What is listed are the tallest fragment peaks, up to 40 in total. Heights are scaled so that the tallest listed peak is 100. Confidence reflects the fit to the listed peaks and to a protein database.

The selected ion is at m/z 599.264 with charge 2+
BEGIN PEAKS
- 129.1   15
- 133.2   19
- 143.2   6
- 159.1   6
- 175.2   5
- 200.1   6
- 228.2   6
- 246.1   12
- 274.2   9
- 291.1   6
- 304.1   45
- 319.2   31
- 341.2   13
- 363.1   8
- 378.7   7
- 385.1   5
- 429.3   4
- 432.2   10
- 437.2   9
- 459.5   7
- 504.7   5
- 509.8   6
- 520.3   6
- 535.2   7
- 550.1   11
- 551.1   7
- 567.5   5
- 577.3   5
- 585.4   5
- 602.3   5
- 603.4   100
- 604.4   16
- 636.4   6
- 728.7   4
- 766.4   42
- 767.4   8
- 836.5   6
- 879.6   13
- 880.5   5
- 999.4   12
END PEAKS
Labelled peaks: {"y1 +R": 175.2, "y2 +E": 304.1, "y5 +PSD": 603.4, "y6 +Y": 766.4, "y7 +L": 879.6, "y8++ +C[+57.0215]": 520.3, "b2 +TG": 159.1, "b3 +C[+57.0215]": 319.2, "b4 +L": 432.2, "y5-H2O": 585.4, "b5-H2O": 577.3, "a3": 291.1, "y5 isotope": 604.4, "y6 isotope": 767.4, "y7 isotope": 880.5}
Peptide call: TGC[+57.0215]LYPSDER
Certainty: confident
Formula: C49H76N14O19S; Theoretical neutral mass: 1196.5132 Da; Share of listed intensity explained: 60%; Cleavages seen: 6 of 9; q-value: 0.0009; Species: Methylorubrum extorquens; Observed mass: 1196.513 Da; Order taken from the database: T1-G2, P6-D8

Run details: Species sampled: Methylorubrum extorquens PA1. Experimental condition: strain: PA1; material: bacterial cells. Digestion protease: trypsin. The peptide ions were fragmented by HCD; the mass spectrometer was Orbitrap Fusion. Expect fragment mass errors of up to 0.5 m/z.